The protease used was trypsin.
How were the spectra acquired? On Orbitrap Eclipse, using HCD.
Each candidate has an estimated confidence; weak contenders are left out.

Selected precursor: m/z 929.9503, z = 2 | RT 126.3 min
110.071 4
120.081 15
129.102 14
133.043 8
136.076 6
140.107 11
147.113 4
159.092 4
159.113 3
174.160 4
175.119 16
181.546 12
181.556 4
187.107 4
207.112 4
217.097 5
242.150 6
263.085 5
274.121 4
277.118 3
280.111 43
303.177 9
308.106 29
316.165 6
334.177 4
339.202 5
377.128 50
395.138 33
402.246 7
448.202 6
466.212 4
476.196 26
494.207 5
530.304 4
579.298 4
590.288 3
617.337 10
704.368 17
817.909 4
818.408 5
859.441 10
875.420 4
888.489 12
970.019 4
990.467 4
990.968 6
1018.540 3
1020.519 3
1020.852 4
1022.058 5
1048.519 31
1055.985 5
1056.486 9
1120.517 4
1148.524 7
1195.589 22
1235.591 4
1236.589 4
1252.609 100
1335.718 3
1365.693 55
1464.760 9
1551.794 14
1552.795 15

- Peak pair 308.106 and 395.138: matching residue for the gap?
  Taking the difference yields 87.032, in agreement with serine (S), residue mass 87.032.

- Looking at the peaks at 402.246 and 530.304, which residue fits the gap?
  Spacing 128.058 -> glutamine (Q), residue mass 128.059.

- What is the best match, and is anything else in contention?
  C[+57.0215]FSVLGFC[+57.0215]K[+56.0262]SSQVQR
Posterior probability: 90%

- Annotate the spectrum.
  120.081 Imm-F; 133.043 a1; 159.113 SV-CO internal; 175.119 y1; 187.107 SV internal; 280.111 a2; 303.177 y2; 308.106 b2; 316.165 FSV-H2O internal; 334.177 FSV internal; 377.128 b3-H2O; 395.138 b3; 402.246 y3; 466.212 a4; 476.196 b4-H2O; 494.207 b4; 530.304 y4; 617.337 y5; 704.368 y6; 888.489 y7; 1048.519 y8; 1195.589 y9; 1235.591 y10-NH3; 1236.589 y10-NH3 isotope; 1252.609 y10; 1365.693 y11; 1464.760 y12; 1551.794 y13; 1552.795 y13 isotope

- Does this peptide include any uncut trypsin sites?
  No missed sites.